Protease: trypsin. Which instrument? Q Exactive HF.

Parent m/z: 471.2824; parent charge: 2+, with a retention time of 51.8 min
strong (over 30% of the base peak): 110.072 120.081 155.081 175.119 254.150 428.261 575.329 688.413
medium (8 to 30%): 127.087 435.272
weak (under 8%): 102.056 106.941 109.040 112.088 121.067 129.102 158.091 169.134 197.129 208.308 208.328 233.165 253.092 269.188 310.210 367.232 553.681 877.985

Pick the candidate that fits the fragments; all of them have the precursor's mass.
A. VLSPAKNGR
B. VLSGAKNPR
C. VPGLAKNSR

(C)

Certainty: 95%
Fragment assignments:
- Imm-R-NH3, 112.09
- y1-NH3, 158.09
- a2, 169.13
- y1, 175.12
- b2, 197.13
- b3, 254.15
- b4, 367.23
- y5, 575.33
- y6, 688.41